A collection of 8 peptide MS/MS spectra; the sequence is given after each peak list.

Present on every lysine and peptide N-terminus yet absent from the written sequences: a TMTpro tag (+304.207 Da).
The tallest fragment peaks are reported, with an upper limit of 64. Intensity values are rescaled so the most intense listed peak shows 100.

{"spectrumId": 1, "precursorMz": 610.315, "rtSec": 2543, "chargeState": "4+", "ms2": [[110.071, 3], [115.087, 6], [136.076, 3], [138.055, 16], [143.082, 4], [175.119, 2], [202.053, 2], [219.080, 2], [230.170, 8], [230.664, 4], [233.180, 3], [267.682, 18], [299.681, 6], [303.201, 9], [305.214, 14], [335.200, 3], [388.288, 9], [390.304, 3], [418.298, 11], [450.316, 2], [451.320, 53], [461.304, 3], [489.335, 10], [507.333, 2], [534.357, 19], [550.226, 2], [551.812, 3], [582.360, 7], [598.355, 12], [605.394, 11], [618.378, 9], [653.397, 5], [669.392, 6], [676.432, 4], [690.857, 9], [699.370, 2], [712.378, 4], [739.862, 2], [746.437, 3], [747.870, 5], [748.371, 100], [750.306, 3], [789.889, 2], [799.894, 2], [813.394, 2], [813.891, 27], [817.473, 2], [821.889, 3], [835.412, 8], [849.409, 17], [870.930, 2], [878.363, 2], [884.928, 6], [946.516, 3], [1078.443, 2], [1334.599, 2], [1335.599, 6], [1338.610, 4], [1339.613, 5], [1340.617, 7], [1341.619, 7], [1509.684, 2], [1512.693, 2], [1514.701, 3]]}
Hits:
- LAEQAERYDDMAAAM[+15.9949]K picked at isotope +1 - high, 99%
Matched peaks:
451.320 y1
598.355 y2
299.681 y2++
669.392 y3
335.200 y3++
418.298 b1
489.335 b2
618.378 b3
746.437 b4
817.473 b5
946.516 b6
551.812 b7++
690.857 b9++
748.371 b10++
813.891 b11++
849.409 b12++
884.928 b13++
534.357 y2-CH4SO
267.682 y2-CH4SO++
605.394 y3-CH4SO
303.201 y3-CH4SO++
676.432 y4-CH4SO
739.862 b10-NH3++
390.304 a1
115.087 int(AA-CO)
143.082 int(AA)
219.080 int(AM[+15.9949])
550.226 int(RYDD)
136.076 Imm-Y
305.214 tag ion

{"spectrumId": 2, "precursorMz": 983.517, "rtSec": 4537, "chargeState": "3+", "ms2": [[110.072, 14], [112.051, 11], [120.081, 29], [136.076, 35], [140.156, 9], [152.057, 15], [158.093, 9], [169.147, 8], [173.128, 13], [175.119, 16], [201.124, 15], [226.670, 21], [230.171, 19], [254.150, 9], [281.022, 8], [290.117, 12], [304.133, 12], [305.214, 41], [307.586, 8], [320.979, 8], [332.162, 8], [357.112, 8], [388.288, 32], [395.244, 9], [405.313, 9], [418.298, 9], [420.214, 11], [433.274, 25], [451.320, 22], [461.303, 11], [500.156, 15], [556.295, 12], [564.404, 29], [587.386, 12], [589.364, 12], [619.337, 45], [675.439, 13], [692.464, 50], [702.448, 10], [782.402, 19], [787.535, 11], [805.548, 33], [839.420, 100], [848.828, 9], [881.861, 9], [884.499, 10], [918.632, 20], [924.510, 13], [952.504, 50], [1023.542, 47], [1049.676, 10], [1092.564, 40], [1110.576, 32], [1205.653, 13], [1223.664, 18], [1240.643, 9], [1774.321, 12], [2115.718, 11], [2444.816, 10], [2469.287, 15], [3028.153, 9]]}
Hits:
- QGEYGLASICN[+0.9840]GGGGASAMLIQKL picked at isotope +1 - fairly high, 85%
- QGEYGLASICNGGGGASAMLIQKL picked at isotope +2 - very low, 5%
Matched peaks for the leading candidate:
564.404 y2
692.464 y3
805.548 y4
918.632 y5
1049.676 y6
433.274 b1
619.337 b3
782.402 b4
839.420 b5
952.504 b6
1023.542 b7
1110.576 b8
1223.664 b9
675.439 y3-NH3
787.535 y4-H2O
1092.564 b8-H2O
1205.653 b9-H2O
924.510 a6
173.128 int(SI-CO)
201.124 int(SI)
290.117 int(SAM)
304.133 int(SIC)
136.076 Imm-Y
305.214 tag ion

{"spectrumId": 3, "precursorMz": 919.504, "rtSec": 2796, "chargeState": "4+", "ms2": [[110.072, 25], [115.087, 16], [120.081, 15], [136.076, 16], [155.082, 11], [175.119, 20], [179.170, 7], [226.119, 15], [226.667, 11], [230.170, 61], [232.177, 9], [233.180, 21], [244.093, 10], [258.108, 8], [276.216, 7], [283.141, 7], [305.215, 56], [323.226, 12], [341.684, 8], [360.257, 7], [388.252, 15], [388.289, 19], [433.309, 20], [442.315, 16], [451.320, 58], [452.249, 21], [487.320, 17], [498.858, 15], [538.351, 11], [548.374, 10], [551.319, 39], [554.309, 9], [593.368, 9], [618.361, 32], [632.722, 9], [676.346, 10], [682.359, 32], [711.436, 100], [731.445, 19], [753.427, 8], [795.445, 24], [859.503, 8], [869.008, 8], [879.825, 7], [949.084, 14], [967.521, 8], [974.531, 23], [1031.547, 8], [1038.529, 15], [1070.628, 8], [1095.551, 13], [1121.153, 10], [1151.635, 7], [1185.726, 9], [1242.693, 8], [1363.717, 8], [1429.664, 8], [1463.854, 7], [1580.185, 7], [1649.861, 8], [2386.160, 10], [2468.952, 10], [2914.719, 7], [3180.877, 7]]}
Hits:
- M[+15.9949]VMIQDGPQNTGADKPLRITGDPYK picked at isotope +1 - fairly high, 85%
- M[+15.9949]VMIQDGPQN[+0.9840]TGADKPLRITGDPYK - very low, 5%
Matched peaks for the leading candidate:
451.320 y1
711.436 y3
1463.854 y10
632.722 y11+++
452.249 b1
551.319 b2
682.359 b3
795.445 b4
1038.529 b6
1095.551 b7
433.309 y1-H2O
618.361 y8-H2O++
487.320 b2-CH4SO
731.445 b4-CH4SO
859.503 b5-CH4SO
974.531 b6-CH4SO
1031.547 b7-CH4SO
244.093 int(GAD)
283.141 int(GPQ)
136.076 Imm-Y
305.215 tag ion

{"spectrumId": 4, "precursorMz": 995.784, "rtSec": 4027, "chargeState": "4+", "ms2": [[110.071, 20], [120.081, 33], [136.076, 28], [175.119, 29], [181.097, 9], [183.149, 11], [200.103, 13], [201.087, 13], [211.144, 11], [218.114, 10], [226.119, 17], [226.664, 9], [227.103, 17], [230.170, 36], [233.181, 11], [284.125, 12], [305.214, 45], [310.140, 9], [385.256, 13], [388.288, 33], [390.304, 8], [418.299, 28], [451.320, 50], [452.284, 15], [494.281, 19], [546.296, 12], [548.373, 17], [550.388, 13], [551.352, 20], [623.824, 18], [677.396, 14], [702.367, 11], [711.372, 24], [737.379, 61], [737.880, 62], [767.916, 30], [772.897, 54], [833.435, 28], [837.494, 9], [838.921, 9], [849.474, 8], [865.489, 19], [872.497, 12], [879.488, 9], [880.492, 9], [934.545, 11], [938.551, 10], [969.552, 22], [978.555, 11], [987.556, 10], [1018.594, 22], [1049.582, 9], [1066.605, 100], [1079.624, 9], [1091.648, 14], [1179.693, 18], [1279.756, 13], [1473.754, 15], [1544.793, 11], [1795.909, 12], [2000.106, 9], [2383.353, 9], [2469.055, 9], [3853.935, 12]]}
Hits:
- NRPLSDEELDAMFPEGYKVLPPPAGYVPIR picked at isotope +1 - fairly high, 90%
Matched peaks:
175.119 y1
385.256 y3
872.497 y8
969.552 y9
1066.605 y10
1179.693 y11
987.556 b6
494.281 b6++
1473.754 b10
737.379 b10++
1544.793 b11
772.897 b11++
1049.582 y10-NH3
226.119 int(PAG)
284.125 int(PEG)
879.488 int(PEGYK)
978.555 int(PEGYKV)
120.081 Imm-F
136.076 Imm-Y
305.214 tag ion
737.880 b10++ 13C
880.492 int(PEGYK) 13C

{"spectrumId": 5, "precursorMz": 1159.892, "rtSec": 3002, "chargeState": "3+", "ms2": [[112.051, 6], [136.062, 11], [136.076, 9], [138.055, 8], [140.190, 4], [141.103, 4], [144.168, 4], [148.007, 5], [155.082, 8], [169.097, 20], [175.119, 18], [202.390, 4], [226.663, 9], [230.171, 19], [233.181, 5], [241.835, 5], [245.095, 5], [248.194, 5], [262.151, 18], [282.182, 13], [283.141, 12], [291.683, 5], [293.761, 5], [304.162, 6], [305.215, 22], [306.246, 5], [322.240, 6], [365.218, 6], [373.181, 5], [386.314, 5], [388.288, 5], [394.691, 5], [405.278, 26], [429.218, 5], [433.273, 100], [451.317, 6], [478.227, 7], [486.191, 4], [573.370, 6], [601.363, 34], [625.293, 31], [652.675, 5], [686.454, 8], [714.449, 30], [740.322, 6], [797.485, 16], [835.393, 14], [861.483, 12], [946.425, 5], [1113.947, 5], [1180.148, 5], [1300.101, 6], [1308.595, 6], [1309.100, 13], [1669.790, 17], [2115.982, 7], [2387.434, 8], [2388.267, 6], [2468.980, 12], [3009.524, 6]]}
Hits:
- QPAIM[+15.9949]PGQSYGLEDGSCSYKDFSESR picked at isotope +1 - fairly high, 90%
Matched peaks:
175.119 y1
262.151 y2
478.227 y4
625.293 y5
740.322 y6
1669.790 y12
835.393 y12++
1308.595 y21++
433.273 b1
601.363 b3
714.449 b4
861.483 b5
373.181 y3-H2O
797.485 b5-CH4SO
405.278 a1
573.370 a3
686.454 a4
141.103 int(PA-CO)
155.082 int(PG)
169.097 int(PA)
245.095 int(M[+15.9949]P)
282.182 int(PAI)
283.141 int(PGQ)
429.218 int(PAIM[+15.9949])
136.076 Imm-Y
305.215 tag ion
1309.100 y21++ 13C

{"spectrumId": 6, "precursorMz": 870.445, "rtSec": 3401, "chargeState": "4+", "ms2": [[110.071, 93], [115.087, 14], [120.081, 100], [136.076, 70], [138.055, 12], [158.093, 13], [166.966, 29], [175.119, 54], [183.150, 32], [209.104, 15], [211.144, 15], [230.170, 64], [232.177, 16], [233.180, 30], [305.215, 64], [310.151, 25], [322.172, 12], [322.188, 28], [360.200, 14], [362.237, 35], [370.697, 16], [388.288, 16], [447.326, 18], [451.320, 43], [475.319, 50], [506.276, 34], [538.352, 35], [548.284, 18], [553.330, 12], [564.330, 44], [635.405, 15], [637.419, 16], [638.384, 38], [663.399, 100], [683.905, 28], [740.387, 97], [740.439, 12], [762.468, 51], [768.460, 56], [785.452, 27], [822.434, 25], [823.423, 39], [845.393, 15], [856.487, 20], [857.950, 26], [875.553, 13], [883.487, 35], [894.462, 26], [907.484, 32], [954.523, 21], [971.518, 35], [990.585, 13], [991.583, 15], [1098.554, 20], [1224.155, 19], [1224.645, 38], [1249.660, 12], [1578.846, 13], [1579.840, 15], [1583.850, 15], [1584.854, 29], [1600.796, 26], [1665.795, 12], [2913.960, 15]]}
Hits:
- TTGVVLDSGDGVTHAVPIYEGFAM[+15.9949]PHSIMR picked at isotope +1 - fairly high, 90%
Matched peaks:
175.119 y1
506.276 y4
322.172 y5++
740.387 y6
370.697 y6++
564.330 b3
663.399 b4
762.468 b5
875.553 b6
990.585 b7
1249.660 b10
822.434 b14++
857.950 b15++
907.484 b16++
158.093 y1-NH3
823.423 y7-CH4SO
894.462 y8-CH4SO
1098.554 y10-CH4SO
1600.796 y14-CH4SO
635.405 a4
183.150 int(PI-CO)
209.104 int(HA)
211.144 int(PI)
310.151 int(THA)
110.071 Imm-H
120.081 Imm-F
136.076 Imm-Y
305.215 tag ion
991.583 b7 13C

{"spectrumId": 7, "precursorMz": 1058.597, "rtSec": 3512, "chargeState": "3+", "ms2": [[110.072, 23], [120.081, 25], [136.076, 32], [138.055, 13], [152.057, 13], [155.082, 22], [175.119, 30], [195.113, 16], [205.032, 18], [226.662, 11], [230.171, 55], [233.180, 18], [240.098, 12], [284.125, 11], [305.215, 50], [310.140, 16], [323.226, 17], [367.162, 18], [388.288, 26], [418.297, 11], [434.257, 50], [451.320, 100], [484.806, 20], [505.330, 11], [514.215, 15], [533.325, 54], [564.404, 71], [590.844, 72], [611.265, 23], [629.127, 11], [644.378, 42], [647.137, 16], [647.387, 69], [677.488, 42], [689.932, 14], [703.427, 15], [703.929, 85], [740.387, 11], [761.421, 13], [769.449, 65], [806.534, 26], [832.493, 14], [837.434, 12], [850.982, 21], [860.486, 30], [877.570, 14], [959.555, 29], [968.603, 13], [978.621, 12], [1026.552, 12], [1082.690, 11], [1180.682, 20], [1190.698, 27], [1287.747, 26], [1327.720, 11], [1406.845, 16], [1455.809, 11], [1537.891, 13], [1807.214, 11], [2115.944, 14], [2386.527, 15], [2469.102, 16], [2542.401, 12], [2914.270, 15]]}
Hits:
- GSKSPDLLMYQGPPDTAEIIK picked at isotope +1 - high, 98%
Matched peaks:
451.320 y1
564.404 y2
677.488 y3
806.534 y4
877.570 y5
978.621 y6
1190.698 y8
1287.747 y9
644.378 y9++
968.603 b4
484.806 b4++
1180.682 b6
590.844 b6++
647.387 b7++
1406.845 b8
703.929 b8++
1537.891 b9
769.449 b9++
850.982 b10++
1455.809 y11-NH3
155.082 int(GP)
195.113 int(PP)
310.140 int(PPD)
367.162 int(GPPD)
514.215 int(PDTAE)
611.265 int(PPDTAE)
136.076 Imm-Y
305.215 tag ion

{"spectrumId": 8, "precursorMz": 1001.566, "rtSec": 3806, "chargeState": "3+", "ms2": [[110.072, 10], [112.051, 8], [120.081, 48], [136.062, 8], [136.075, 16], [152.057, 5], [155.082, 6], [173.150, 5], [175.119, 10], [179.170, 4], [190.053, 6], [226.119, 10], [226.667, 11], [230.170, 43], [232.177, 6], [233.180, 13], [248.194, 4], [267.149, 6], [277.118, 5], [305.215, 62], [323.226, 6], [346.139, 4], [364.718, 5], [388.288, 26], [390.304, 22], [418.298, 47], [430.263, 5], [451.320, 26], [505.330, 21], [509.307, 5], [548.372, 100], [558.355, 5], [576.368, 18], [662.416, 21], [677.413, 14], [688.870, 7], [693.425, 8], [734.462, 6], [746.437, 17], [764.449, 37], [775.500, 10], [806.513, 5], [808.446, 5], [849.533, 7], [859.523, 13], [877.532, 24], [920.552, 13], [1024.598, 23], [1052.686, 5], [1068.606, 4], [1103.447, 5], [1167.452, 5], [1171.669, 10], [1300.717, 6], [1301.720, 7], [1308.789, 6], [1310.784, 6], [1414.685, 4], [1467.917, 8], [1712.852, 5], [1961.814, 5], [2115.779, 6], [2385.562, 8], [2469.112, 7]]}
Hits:
- ISATSIFFESM[+15.9949]PYKLNPK picked at isotope +1 - high, 99%
Matched peaks:
451.320 y1
548.372 y2
662.416 y3
775.500 y4
1467.917 y7
734.462 y7++
418.298 b1
505.330 b2
576.368 b3
677.413 b4
764.449 b5
877.532 b6
1024.598 b7
1171.669 b8
1300.717 b9
558.355 b3-H2O
746.437 b5-H2O
859.523 b6-H2O
390.304 a1
849.533 a6
277.118 int(FE)
693.425 int(PYK)
806.513 int(PYKL)
920.552 int(PYKLN)
120.081 Imm-F
136.075 Imm-Y
305.215 tag ion
1301.720 b9 13C

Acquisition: Material from Homo sapiens was analysed. Experimental condition: strain: LNCaP; material: nuclear lysate. Enzyme used for proteolysis: trypsin. How were the spectra acquired? On Orbitrap Exploris 480, using HCD.